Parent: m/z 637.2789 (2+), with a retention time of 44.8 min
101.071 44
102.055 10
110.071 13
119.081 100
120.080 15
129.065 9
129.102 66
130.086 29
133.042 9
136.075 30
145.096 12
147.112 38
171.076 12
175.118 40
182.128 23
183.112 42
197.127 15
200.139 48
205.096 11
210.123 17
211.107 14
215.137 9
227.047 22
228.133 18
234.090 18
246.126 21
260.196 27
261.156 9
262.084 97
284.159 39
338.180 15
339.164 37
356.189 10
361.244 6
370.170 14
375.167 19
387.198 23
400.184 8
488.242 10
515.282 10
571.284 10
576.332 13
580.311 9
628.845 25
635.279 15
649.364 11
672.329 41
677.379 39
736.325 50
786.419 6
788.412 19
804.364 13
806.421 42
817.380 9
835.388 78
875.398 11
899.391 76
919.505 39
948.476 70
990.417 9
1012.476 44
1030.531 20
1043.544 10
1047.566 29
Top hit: TC(cam)LYTM(ox)TPDR
Certainty: 99%
Close rivals: n/a
Formula: C52H84N14O19S2; Mass error: -3.6 ppm; Intensity explained: 38%; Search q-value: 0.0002; Residues whose order the peaks leave open: T1-C2, P8-D9
Ion assignments:
m/z 175.118: y1+
m/z 387.198: y3+
m/z 488.242: y4+
m/z 635.279: y5+
m/z 736.325: y6+
m/z 899.391: y7+
m/z 1012.476: y8+
m/z 262.084: b2+
m/z 375.167: b3+
m/z 370.170: y3-NH3+
m/z 571.284: y5-CH4SO+
m/z 672.329: y6-CH4SO+
m/z 835.388: y7-CH4SO+
m/z 948.476: y8-CH4SO+
m/z 234.090: a2+
m/z 133.042: imm C(cam)
m/z 136.075: imm Y

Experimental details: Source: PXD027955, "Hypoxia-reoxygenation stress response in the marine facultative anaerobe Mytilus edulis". Taxon: Mytilus edulis. Recorded for this sample: material: digestive gland mitochondria; extract: phosphoprotein enrichment; treatment: hypoxia-reoxygenation (10 min anoxia, 15 min reoxygenation). The digestion used trypsin. The measurements were made on Q Exactive.